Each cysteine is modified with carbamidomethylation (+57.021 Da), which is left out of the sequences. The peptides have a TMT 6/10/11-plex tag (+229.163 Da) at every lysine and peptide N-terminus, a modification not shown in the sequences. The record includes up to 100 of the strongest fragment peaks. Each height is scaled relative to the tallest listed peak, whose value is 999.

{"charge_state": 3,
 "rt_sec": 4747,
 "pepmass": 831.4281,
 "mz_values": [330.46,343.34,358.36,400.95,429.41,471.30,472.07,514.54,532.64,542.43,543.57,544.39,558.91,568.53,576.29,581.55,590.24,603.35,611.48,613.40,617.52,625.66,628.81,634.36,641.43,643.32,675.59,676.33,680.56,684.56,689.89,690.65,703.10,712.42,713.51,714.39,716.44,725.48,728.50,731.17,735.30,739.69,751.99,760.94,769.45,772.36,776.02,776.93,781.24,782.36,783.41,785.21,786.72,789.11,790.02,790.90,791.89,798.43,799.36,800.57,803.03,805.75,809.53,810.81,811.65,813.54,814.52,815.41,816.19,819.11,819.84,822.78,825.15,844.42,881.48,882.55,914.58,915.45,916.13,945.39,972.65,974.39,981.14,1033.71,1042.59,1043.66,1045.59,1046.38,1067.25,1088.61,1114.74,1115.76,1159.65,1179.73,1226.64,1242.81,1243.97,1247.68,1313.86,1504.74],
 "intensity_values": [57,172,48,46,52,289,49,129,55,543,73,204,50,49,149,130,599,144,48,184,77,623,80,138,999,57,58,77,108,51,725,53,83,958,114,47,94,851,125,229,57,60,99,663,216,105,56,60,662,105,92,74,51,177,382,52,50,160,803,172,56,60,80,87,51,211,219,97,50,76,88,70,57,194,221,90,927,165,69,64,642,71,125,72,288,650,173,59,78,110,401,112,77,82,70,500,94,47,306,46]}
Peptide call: LQQEADQHAQAAGALQAEVER
Conf.: 99%
Modifications: only the fixed ones; Monoisotopic mass: 2491.2618 Da; Matched intensity: 49%; Cleavages seen: 17 of 20; Source protein: Vacuolar protein 8 (PAPYR_2405, A0ABQ8UQA5); Species: Paratrimastix pyriformis; Neutral mass: 2491.262 Da; Order taken from the database: Q3-E4, G13-A14, V19-E20
Annotated peaks: [(914.58, "b6"), (725.48, "b11^2"), (799.36, "b5"), (689.89, "b10^2"), (760.94, "b12^2"), (1043.66, "y10"), (972.65, "y9"), (590.24, "b8^2"), (1242.81, "y12"), (1114.74, "y11"), (1313.86, "y13"), (471.30, "b2"), (1042.59, "b7"), (881.48, "b15^2"), (844.42, "y7"), (1045.59, "b18^2"), (343.34, "b1"), (603.35, "y5"), (581.55, "b3-H2O or b8-H2O^2"), (728.50, "b4"), (981.14, "b17^2"), (1115.76, "y11+i"), (751.99, "b12-H2O^2"), (716.44, "b11-H2O^2"), (1243.97, "y12+i"), (1179.73, "b8"), (1159.65, "b20^2"), (825.15, "b14^2")]

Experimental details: The specimen is from Paratrimastix pyriformis. Experimental condition: material: cells; tmt channels: differential centrifugation subcellular fractions (LOPIT). enzyme=trypsin. The instrument was Orbitrap Fusion, and the fragmentation method was CID. Fragments were measured at unit resolution, so match them within 0.5 m/z.